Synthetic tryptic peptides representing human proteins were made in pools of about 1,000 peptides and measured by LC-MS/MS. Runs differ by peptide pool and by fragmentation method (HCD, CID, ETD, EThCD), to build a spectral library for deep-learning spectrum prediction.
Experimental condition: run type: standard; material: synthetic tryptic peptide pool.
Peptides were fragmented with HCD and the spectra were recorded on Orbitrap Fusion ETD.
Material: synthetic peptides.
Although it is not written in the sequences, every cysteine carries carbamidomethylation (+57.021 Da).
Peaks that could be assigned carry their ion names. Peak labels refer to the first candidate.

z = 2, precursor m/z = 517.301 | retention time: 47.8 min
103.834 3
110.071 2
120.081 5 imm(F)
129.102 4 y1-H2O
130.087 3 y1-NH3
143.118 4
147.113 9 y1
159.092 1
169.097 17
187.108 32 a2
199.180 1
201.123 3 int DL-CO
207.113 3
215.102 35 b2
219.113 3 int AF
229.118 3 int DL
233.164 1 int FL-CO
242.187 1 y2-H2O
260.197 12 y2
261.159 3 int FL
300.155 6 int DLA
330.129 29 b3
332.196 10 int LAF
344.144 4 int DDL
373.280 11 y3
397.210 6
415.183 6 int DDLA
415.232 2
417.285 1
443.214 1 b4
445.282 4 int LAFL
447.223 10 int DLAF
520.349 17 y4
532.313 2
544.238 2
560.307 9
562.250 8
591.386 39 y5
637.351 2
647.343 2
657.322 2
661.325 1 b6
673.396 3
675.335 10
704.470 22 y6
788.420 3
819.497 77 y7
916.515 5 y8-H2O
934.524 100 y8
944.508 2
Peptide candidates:
1. VDDLAFLLK (prob. 0.99)
Modifications: none | Bond coverage: 8 of 8 | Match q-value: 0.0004 | Measured neutral mass: 1032.587 Da | Termini: one end was not made by the enzyme | Residues whose order the peaks leave open: none